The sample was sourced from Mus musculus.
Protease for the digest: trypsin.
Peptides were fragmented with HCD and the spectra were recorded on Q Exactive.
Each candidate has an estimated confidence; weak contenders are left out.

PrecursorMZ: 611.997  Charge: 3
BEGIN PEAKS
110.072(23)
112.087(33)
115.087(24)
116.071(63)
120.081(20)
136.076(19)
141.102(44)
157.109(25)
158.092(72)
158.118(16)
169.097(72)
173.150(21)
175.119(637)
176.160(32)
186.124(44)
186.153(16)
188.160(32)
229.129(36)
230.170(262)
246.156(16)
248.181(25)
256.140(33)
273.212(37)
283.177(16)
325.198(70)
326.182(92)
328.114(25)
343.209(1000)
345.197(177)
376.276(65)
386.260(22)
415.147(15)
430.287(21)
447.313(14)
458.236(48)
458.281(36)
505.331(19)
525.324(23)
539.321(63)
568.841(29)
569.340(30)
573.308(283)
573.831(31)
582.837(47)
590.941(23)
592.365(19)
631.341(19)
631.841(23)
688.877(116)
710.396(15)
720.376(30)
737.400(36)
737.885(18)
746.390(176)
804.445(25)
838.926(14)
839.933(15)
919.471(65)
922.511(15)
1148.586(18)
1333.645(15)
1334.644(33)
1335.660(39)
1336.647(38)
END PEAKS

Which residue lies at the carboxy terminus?
R, that is, arginine.

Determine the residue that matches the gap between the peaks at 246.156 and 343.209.
A gap of 97.053 fits proline (P), residue mass 97.053.

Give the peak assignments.
y1 +R = 175.119 | y2 +A = 246.156 | y3 +P = 343.209 | y4 +D = 458.236 | y9++ = 631.341 | b1 +[+229.1629]-D = 345.197 | b2 +L = 458.281 | b3 +D = 573.308 | b4 +F = 720.376 | b5++ +K[+229.1629] = 539.321 | b6++ +S = 582.837 | b8++ +PD = 688.877 | b9++ +D = 746.390 | y1-H2O = 157.109 | y1-NH3 = 158.092 | y2-NH3 = 229.129 | y3-H2O = 325.198 | y3-NH3 = 326.182 | b6-H2O++ = 573.831 | a2 = 430.287 | int PA-CO = 141.102 | int PA = 169.097 | int PDD = 328.114 | int SPDD = 415.147 | int FK[+229.1629] = 505.331 | int FK[+229.1629]S = 592.365 | imm(R-NH3) = 112.087 | imm(F) = 120.081 | tag ion = 230.170 | y9++ isotope = 631.841

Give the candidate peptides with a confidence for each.
#1 [+229.1629]-DLDFK[+229.1629]SPDDPAR	99%

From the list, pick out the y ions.
y1, y2, y3, y4 and y9.